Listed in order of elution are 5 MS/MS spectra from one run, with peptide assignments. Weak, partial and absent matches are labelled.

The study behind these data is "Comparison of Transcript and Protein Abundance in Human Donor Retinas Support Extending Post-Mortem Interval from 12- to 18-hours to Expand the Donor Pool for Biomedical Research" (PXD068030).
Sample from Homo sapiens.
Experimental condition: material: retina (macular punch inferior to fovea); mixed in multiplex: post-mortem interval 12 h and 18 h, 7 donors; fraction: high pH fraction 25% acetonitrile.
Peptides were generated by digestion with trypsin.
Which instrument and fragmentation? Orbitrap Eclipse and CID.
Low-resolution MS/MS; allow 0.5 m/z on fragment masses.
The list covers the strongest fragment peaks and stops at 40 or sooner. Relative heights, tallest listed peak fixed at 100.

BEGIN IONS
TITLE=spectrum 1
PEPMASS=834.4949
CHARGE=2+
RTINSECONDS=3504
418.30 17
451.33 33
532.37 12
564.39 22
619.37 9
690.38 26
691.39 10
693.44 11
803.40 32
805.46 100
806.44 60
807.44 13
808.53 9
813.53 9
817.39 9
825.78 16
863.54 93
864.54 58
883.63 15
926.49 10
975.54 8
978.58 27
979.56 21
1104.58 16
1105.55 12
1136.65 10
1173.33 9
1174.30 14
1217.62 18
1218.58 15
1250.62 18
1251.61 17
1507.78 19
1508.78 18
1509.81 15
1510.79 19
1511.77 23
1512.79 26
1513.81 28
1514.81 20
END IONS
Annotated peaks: y1 = 451.33, y2 = 564.39, y3 = 693.44, y5 = 863.54, y6 = 978.58, y8 = 1136.65, y9 = 1250.62, b1 = 418.30, b2 = 532.37, b3 = 619.37, b4 = 690.38, b5 = 805.46, b7 = 975.54, b8 = 1104.58, b9 = 1217.62, precursor-H2O^2 = 825.78, b4 13C = 691.39, y5 13C = 864.54, y6 13C = 979.56, b8 13C = 1105.55, b9 13C = 1218.58, y9 13C = 1251.61
Likeliest peptide: (+304.21)-INSAN(+0.98)GLEIK(+304.21)
Confidence: 0.99
Modifications: a TMTpro tag on the N-terminus, deamidation on N5 and a TMTpro tag on K10; Calculated mass: 1666.9751 Da; Precursor mass error: +0.1 ppm; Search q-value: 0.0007

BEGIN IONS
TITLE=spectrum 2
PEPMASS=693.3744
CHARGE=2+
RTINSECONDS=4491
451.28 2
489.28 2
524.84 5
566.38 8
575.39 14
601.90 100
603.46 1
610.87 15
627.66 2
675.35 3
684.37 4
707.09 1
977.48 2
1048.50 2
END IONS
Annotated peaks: b6 = 977.48, b7 = 1048.50, precursor-H2O^2 = 684.37
Likeliest peptide: (+304.21)-LTAC(+57.02)QVATAF
Confidence: 0.60
Competing matches: something else 0.40

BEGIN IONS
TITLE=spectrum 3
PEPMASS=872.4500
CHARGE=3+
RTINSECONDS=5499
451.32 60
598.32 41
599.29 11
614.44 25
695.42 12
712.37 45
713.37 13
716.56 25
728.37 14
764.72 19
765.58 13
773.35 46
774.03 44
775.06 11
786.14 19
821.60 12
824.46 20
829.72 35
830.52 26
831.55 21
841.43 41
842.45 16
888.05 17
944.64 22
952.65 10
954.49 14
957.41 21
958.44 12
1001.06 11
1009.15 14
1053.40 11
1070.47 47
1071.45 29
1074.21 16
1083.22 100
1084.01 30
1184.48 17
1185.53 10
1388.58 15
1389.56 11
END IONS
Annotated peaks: y1 = 451.32, y2 = 598.32, y3 = 712.37, y4 = 841.43, y5 = 954.49, y7^2 = 614.44, y9^2 = 716.56, y10^2 = 773.35, y11^2 = 829.72, y13^2 = 944.64, y14^2 = 1009.15, b6 = 728.37, b8 = 957.41, b9 = 1070.47, b10 = 1184.48, b12 = 1388.58, b15^2 = 888.05, b16^2 = 952.65, b18^2 = 1083.22, y4-NH3 = 824.46, y3 13C = 713.37, y4 13C = 842.45, b8 13C = 958.44, b9 13C = 1071.45, b10 13C = 1185.53, b12 13C = 1389.56
Likeliest peptide: LLENEETQINGFC(+57.02)IIENFK(+304.21)
Confidence: 0.99
Modifications: carbamidomethylation on C13 and a TMTpro tag on K19; Calculated mass: 2614.3273 Da; Precursor mass error: +0.3 ppm; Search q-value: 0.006

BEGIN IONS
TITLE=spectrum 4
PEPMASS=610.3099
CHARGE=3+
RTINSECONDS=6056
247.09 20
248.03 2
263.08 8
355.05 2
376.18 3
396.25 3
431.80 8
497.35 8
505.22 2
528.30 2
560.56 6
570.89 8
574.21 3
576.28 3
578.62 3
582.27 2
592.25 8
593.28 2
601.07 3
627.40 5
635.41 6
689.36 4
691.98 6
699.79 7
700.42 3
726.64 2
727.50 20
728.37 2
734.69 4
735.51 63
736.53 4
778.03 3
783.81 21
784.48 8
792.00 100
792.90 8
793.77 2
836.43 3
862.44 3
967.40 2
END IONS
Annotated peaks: y2 = 263.08, y3 = 376.18, y5 = 576.28, y6 = 689.36, y7 = 836.43, y8 = 967.40, b3 = 592.25, b7 = 862.44, b7^2 = 431.80, b8^2 = 497.35, b9^2 = 570.89, b10^2 = 627.40, b11^2 = 691.98, b12^2 = 727.50, b13^2 = 783.81, b3-H2O = 574.21, b3 13C = 593.28
Likeliest peptide: (+304.21)-GTEAAGAMFLEAIPM(+15.99)
Confidence: 0.65
Competing matches: (+304.21)-GTEAAGAMFLEAIP(+15.99)M 0.20; (+304.21)-GTEAAGAM(+15.99)FLEAIPM 0.05
The fragments leave the site open.

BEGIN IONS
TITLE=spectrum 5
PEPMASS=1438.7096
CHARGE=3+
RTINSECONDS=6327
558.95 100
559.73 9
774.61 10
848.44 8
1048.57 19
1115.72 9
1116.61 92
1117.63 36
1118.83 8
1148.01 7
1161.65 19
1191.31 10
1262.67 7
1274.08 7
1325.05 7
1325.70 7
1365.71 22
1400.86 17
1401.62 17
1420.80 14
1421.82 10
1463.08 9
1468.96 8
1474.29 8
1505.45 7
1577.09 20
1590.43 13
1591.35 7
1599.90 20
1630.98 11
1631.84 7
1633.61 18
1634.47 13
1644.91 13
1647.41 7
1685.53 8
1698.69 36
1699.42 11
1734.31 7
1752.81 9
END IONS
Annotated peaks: y8 = 1116.61, y8^2 = 558.95, y19^2 = 1148.01, y20^2 = 1191.31, y27^2 = 1577.09, y28^2 = 1633.61, b7 = 1048.57, b8 = 1161.65, b9 = 1262.67, b14-NH3 = 1752.81, b27-H2O^2 = 1590.43, y8 13C = 1117.63
Likeliest peptide: (+304.21)-DDSIITVLTGN(+0.98)GDYYSSGNDLTNFTDIPPGGVEEK(+304.21) as its M+1 isotope
Confidence: 0.35
Competing matches: (+304.21)-DDSIITVLTGNGDYYSSGNDLTN(+0.98)FTDIPPGGVEEK(+304.21) as its M+1 isotope 0.10; (+304.21)-DDSIITVLTGNGDYYSSGN(+0.98)DLTNFTDIPPGGVEEK(+304.21) as its M+1 isotope 0.10; something else 0.45